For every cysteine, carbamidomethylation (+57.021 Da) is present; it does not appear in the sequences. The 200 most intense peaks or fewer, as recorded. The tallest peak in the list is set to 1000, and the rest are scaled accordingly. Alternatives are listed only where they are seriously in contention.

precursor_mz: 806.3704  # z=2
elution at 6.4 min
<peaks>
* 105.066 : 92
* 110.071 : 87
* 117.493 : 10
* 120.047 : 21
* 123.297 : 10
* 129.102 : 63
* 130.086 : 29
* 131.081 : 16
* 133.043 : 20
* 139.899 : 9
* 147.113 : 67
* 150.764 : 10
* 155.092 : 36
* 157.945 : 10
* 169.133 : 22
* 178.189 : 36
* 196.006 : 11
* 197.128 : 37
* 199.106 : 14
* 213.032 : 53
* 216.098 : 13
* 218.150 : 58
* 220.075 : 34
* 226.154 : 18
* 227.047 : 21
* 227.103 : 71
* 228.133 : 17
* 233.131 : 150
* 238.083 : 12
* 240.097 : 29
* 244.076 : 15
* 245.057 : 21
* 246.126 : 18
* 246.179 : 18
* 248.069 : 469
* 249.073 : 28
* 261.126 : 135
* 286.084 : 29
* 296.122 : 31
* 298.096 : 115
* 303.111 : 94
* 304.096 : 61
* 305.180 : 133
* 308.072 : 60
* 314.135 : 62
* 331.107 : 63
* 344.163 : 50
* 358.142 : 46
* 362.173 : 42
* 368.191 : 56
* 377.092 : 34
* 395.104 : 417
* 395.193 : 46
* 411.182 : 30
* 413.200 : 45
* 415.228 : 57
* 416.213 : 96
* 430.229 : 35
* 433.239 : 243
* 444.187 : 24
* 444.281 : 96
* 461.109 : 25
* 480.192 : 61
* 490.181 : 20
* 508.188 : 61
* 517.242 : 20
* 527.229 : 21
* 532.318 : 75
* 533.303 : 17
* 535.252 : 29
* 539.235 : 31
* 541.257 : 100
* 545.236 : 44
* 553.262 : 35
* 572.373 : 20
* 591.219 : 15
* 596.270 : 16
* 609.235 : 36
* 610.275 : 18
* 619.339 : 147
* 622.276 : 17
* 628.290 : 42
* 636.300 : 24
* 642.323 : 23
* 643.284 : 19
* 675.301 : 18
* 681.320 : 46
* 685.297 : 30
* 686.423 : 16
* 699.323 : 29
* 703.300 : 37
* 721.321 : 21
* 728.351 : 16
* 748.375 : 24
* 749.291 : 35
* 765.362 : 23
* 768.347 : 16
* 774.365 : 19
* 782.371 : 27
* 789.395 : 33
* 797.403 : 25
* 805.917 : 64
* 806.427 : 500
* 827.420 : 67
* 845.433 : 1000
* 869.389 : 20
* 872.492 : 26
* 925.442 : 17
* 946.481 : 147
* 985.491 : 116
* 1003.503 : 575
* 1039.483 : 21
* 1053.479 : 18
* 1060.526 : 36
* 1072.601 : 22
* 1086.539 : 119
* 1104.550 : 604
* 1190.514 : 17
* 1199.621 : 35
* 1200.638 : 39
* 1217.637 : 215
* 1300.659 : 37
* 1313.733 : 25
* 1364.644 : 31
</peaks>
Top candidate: SCM(+15.99)LTGTPESVQSAK
Estimated confidence: 99%
Other contenders: n/a
Formula: C64H110N18O26S2
Theoretical neutral mass: 1610.7280 Da
Order not fixed by the main ion series: S1-C2, S10-V11
Peak assignments:
ion	m/z
y1-H2O+	129.102
y1-NH3+	130.086
imm. C(cam)	133.043
y1+	147.113
internal TP	199.106
internal QS	216.098
y2+	218.150
a2+	220.075
internal PE	227.103
internal VQ	228.133
internal M(+15.99)L-CO	233.131
b2+	248.069
b2+ 13C	249.073
internal M(+15.99)L	261.126
internal PES-H2O	296.122
y3+	305.180
internal CM(+15.99)	308.072
internal PES	314.135
b3-CH4SO+	331.107
internal M(+15.99)LT-H2O	344.163
internal M(+15.99)LT	362.173
b3-H2O+	377.092
b3+	395.104
internal PESV	413.200
y4-H2O+	415.228
y4-NH3+	416.213
y4+	433.239
b4-CH4SO+	444.187
a4+	480.192
b4-H2O+	490.181
b4+	508.188
internal PESVQ	541.257
b5-CH4SO+	545.236
b5-H2O+	591.219
b5+	609.235
y6+	619.339
internal PESVQS	628.290
y7+	748.375
b7-H2O+	749.291
prec-CH4SO++	774.365
y8-H2O+	827.420
y8+	845.433
y9+	946.481
y10-H2O+	985.491
y10+	1003.503
y11-H2O+	1086.539
y11+	1104.550
y12-H2O+	1199.621
y12+	1217.637
Likely interfering peptide: HCLQTVWNKPTVK [z=2] - y2+ 246.179, b2+ 298.096, b3+ 411.182, y4+ 444.281, b4+ 539.235, y5+ 572.373, y6+ 686.423, y7+ 872.492

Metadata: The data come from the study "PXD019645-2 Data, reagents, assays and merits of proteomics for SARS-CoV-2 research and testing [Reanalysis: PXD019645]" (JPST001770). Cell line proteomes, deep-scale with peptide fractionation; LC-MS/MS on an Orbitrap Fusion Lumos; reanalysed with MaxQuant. Digestion enzyme: trypsin. The spectra were recorded on Orbitrap Fusion Lumos.